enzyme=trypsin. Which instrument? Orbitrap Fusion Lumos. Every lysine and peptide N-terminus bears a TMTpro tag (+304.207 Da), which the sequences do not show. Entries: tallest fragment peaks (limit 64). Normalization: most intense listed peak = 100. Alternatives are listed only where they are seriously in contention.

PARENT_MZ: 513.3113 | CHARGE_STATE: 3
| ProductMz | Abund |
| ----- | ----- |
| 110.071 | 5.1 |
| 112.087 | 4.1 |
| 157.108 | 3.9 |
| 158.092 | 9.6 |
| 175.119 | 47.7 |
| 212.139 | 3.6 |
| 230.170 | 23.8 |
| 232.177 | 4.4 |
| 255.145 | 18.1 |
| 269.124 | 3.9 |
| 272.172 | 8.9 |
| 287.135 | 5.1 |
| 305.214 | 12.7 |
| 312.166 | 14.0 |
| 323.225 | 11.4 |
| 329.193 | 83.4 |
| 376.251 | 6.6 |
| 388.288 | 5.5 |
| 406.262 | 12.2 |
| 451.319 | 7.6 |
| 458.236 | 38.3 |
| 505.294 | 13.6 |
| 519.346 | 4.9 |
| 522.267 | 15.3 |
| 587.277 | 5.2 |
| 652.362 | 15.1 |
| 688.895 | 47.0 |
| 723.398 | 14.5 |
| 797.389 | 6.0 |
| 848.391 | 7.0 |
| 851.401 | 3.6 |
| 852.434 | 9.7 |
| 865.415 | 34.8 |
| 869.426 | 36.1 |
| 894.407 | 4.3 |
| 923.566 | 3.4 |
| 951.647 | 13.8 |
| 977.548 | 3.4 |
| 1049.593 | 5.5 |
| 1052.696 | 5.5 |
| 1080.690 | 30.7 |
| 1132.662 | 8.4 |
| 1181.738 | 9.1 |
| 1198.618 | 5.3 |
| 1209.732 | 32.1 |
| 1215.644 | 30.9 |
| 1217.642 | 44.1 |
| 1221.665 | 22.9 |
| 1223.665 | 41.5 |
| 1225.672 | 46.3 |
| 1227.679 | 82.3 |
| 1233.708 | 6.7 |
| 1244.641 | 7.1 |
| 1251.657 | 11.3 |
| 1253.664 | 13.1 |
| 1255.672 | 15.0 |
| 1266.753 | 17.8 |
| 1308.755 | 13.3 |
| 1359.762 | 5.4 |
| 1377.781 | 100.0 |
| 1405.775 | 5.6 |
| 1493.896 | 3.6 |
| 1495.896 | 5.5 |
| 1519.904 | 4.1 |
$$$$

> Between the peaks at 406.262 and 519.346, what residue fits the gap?
The match is leucine or isoleucine (L/I): gap 113.084, residue mass 113.084.

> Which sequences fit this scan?
TLKEEGPR - secure, 99%

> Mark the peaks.
112.087: R-NH3 immonium
157.108: y1-H2O
158.092: y1-NH3
175.119: y1
255.145: y2-NH3
272.172: y2
305.214: whole tag
312.166: y3-NH3
329.193: y3
406.262: b1
458.236: y4
519.346: b2
587.277: y5
951.647: b3
1052.696: a4
1080.690: b4
1132.662: y7
1181.738: a5
1209.732: b5
1266.753: b6